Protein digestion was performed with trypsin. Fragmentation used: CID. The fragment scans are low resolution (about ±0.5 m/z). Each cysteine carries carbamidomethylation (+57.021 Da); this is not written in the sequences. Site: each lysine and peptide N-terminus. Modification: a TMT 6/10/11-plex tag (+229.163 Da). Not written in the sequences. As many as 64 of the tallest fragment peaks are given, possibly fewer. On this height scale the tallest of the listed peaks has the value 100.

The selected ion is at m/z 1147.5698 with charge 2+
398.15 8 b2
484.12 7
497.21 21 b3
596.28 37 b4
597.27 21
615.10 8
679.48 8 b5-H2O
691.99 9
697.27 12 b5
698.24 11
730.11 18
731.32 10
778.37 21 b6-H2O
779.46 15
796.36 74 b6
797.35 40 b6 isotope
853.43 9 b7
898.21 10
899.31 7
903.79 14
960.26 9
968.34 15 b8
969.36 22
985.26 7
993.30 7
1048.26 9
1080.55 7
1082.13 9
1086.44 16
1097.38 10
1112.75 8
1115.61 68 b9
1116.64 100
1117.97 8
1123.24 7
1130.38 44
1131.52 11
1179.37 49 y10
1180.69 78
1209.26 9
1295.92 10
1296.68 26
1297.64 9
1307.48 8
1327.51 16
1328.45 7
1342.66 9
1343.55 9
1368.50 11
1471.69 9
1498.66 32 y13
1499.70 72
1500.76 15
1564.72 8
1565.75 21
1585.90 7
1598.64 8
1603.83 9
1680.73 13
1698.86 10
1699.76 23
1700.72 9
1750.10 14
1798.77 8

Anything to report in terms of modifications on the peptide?
No, there is none to report.

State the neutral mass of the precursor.
2293.125 Da, where the mass equals 2 times (m/z − 1.00728).

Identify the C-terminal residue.
Residue: leucine or isoleucine (L/I).

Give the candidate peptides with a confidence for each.
PAVVTVGDFPEEDYGLDEI
Certainty: 99%